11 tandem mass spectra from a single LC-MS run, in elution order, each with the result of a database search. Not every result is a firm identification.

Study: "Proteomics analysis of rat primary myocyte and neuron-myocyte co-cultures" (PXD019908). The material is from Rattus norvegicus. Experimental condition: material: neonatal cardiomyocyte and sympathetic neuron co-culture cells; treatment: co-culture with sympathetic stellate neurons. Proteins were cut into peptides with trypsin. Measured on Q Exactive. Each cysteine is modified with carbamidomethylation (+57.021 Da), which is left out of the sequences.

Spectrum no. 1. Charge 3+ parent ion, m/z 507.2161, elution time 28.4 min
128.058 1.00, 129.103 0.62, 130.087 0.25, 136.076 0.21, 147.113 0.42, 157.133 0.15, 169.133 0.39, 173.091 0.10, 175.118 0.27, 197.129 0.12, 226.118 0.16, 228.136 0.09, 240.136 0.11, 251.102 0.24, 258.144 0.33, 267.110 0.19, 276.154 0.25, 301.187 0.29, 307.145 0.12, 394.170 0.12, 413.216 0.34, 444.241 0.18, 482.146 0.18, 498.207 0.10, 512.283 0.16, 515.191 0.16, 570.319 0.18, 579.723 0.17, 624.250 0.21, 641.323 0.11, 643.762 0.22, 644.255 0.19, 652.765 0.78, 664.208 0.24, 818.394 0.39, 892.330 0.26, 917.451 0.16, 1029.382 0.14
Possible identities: unidentified

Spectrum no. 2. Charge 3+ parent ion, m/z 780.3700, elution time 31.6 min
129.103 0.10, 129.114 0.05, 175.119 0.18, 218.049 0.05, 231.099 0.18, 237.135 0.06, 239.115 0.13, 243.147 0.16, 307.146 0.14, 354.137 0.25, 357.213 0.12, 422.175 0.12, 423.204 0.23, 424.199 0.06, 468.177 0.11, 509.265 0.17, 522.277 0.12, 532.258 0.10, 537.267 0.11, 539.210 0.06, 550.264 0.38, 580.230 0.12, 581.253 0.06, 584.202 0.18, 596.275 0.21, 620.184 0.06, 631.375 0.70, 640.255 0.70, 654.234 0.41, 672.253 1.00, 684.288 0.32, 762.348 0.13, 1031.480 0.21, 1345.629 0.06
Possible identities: no confident match

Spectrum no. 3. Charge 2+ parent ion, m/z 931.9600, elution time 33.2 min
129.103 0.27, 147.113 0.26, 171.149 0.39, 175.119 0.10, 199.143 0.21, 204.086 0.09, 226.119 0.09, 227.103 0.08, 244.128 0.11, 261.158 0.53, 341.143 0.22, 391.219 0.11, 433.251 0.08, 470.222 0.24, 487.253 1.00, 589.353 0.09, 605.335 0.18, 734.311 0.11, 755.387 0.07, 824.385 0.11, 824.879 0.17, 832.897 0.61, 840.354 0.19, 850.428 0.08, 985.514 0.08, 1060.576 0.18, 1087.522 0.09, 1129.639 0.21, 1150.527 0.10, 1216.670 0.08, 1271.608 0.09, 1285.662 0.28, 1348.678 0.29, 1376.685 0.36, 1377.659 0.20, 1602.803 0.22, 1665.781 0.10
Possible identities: no reliable match

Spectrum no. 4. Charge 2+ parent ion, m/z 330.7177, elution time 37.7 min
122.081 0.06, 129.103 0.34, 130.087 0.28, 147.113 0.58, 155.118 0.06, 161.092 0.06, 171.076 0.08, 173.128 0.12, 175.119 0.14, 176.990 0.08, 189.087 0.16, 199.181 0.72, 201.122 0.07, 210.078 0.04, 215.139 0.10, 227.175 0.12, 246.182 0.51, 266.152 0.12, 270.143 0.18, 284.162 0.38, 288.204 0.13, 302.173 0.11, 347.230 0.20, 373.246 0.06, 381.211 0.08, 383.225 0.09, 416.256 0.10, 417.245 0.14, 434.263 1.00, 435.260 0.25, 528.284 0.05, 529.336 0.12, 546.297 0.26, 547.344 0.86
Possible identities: not identified

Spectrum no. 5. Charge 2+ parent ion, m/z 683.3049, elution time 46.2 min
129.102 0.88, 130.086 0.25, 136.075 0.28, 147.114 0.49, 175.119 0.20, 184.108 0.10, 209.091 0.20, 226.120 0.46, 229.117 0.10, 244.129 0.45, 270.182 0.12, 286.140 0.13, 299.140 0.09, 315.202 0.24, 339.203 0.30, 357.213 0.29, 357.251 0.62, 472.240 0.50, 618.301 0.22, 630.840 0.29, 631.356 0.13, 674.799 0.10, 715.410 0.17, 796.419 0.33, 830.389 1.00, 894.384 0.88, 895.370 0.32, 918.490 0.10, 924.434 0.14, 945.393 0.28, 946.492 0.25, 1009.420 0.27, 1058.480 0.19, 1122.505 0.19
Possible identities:
  DKLDPDM[Oxidation]SLCR 0.90
Ions assigned: 894.384 y7 | 472.240 b4 | 226.120 b2-H2O | 244.129 b2 | 339.203 b3-H2O | 357.213 b3 | 618.301 y5-CH4SO | 175.119 y1 | 674.799 precursor-NH3++

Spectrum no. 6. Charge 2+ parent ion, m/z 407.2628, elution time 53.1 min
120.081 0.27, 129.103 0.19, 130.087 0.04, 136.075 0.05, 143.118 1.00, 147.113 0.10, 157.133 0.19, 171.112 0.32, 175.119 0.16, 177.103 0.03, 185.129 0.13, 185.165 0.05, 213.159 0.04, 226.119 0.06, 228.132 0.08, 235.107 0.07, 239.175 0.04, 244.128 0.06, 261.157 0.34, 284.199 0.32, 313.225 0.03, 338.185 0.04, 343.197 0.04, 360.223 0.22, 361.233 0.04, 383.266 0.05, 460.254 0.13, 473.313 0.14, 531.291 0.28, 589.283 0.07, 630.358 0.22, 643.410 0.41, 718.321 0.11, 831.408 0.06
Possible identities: no confident match

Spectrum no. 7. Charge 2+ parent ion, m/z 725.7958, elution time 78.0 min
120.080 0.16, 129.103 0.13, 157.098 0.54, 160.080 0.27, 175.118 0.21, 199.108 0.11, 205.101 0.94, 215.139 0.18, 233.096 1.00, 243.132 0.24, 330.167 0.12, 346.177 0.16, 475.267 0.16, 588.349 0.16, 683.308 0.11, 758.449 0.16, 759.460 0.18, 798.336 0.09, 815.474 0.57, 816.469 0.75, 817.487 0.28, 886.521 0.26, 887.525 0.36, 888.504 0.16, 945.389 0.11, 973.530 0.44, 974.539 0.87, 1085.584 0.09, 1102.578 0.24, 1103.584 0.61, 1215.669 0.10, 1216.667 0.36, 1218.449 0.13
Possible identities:
  MTGSEFDFEEMK 0.85
  another sequence or form 0.15
Ions assigned: 233.096 b2 | 205.101 a2 | 120.080 imm(F) | 129.103 y1-H2O | 945.389 y7 | 683.308 y5 | 798.336 y6
Probably mixed in: TMLESAGGLIQTAR, charge 2, m/z 724.38; its peaks: 175.118 y1 | 346.177 b3 | 588.349 y5 | 758.449 y7 | 815.474 y8 | 1102.578 y11 | 1215.669 y12

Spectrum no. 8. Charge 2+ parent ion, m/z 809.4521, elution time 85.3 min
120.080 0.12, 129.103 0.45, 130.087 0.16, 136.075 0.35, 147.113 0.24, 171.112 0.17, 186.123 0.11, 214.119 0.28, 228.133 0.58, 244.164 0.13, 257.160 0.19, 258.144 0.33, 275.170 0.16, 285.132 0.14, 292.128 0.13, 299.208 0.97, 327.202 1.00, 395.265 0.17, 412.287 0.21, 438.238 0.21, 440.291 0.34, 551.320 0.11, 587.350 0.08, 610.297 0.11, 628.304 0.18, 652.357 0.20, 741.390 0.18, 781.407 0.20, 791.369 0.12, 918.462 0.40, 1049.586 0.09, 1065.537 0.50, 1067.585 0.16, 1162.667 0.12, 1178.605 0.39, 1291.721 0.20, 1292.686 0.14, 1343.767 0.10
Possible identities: unassigned

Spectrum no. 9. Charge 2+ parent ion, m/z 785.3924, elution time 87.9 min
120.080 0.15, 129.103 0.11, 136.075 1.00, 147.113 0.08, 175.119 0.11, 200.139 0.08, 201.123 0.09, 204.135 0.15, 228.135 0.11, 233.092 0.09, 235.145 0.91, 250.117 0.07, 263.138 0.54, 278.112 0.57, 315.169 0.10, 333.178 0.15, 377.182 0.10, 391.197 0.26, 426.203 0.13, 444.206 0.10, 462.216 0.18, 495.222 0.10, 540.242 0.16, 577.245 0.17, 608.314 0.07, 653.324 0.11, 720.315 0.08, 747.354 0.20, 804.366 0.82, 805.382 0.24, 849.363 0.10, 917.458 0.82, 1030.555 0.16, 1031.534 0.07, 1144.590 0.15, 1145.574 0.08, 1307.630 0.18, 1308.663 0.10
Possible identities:
  GYRRALPTDNYFP 0.55
  another sequence or form 0.45
Ions assigned: 136.075 imm(Y) | 263.138 y2 | 1307.630 b11 | 540.242 y4 | 1030.555 b9 | 1144.590 b10 | 120.080 imm(F) | 426.203 y3

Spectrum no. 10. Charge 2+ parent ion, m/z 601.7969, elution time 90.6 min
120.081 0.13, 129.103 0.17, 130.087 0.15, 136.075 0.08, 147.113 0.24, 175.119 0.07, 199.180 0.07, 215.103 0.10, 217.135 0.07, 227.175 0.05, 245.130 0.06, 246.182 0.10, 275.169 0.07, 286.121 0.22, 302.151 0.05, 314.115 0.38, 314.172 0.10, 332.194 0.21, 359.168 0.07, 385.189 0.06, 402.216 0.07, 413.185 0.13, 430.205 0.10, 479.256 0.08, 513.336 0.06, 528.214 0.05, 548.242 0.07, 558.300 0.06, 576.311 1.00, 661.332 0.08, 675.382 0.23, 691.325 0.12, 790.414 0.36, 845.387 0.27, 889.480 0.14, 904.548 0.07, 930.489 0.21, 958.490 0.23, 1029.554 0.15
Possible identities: unknown

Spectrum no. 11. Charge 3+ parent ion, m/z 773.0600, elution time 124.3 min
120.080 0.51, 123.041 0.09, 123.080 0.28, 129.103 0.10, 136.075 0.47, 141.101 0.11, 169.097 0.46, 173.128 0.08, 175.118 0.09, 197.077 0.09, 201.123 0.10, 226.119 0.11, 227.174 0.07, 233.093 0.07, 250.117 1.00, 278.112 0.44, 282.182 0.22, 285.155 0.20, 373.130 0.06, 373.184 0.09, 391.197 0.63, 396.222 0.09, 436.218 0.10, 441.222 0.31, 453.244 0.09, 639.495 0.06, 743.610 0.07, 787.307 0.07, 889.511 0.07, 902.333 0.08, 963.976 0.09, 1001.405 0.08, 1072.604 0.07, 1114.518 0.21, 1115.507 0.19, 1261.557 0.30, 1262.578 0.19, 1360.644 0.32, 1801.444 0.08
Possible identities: no confident match